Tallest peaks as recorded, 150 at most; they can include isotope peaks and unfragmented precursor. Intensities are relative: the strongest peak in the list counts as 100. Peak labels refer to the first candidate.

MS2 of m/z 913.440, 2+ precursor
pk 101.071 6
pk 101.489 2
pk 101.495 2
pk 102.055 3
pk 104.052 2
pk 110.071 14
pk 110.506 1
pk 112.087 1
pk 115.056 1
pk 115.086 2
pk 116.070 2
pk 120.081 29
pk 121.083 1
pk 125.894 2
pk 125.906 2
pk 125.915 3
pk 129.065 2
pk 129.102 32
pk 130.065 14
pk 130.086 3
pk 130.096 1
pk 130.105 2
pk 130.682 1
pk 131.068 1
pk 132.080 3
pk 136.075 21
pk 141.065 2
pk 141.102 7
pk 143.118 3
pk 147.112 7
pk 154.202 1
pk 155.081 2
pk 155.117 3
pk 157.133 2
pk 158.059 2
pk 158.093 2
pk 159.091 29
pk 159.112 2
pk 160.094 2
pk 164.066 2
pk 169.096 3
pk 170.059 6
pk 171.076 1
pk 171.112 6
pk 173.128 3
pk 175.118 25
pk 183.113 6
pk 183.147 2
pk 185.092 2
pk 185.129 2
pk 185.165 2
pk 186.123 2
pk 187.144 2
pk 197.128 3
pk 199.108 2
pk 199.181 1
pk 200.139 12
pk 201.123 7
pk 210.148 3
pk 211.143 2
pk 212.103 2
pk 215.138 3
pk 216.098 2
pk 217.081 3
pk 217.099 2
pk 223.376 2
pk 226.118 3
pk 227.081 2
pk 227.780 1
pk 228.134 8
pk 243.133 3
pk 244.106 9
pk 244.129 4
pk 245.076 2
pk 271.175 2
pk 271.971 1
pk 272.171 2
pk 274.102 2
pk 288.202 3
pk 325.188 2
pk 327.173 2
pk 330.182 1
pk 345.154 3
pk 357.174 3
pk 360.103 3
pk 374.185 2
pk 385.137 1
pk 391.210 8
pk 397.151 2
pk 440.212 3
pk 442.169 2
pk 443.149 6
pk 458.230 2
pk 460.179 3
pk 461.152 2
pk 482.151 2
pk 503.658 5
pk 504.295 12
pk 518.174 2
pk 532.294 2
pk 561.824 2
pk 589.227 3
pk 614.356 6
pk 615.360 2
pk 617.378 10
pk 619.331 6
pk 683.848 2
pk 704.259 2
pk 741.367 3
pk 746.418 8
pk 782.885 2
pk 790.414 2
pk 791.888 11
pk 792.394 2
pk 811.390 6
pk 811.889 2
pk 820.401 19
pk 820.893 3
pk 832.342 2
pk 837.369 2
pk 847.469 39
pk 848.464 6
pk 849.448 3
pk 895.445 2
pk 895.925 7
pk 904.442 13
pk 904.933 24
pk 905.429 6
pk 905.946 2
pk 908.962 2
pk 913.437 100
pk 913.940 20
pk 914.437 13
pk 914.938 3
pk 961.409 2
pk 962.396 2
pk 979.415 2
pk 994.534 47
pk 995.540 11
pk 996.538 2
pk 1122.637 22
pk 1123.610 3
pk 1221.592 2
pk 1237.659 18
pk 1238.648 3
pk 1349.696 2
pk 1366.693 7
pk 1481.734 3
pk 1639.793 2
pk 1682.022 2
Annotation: 175.118 is y1, 288.202 is y2, 391.210 is y3, 504.295 is y4, 617.378 is y5, 746.418 is y6, 847.469 is y7, 994.534 is y8, 1122.637 is y9, 561.824 is y9^2+, 1237.659 is y10, 619.331 is y10^2+, 1366.693 is y11, 683.848 is y11^2+, 1481.734 is y12, 741.367 is y12^2+, 791.888 is y13^2+, 1639.793 is y14, 820.401 is y14^2+, 244.106 is b2, 345.154 is b3, 460.179 is b4, 589.227 is b5, 704.259 is b6, 832.342 is b7, 979.415 is b8, 158.093 is y1-NH3, 271.175 is y2-NH3, 374.185 is y3-NH3, 782.885 is y13-H2O^2+, 811.390 is y14-H2O^2+, 442.169 is b4-H2O, 961.409 is b8-H2O, 962.396 is b8-NH3, 904.442 is prec-H2O^2+, 904.933 is prec-NH3^2+, 913.437 is prec^2+, 215.138 is internal EI-CO, 217.081 is internal TD, 217.099 is internal LC, 243.133 is internal EI, 244.129 is internal DK, 245.076 is internal DE, 274.102 is internal GTD, 330.182 is internal ILC, 360.103 is internal DED, 461.152 is internal TDED, 102.055 is immonium E, 112.087 is immonium R-NH3, 120.081 is immonium F, 159.091 is immonium W, 121.083 is immonium F 13C, 160.094 is immonium W 13C, 792.394 is y13^2+ 13C, 811.889 is y14-H2O^2+ 13C, 905.429 is prec-NH3^2+ 13C, 913.940 is prec^2+ 13C, 914.437 is prec^2+ 13C2, 914.938 is prec^2+ 13C3, 995.540 is y8 13C, 996.538 is y8 13C2
Peptide: WGTDEDKFTEILCLR (prob. 99%)
Elemental formula: C81H124N20O26S
Share of listed intensity explained: 64%
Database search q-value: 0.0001
Order not shown by the fragments: none

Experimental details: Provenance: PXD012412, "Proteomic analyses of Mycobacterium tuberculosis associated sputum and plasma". Organisms in this study: Mycobacterium tuberculosis and Homo sapiens. Proteomic survey of sputum and blood plasma from people with active tuberculosis, latent tuberculosis and healthy individuals, aiming to find biomarkers that distinguish infection outcomes. Sample details: extract: FASP tryptic digest. Protein digestion was performed with trypsin. Fragment spectra were generated by HCD and measured on Q Exactive.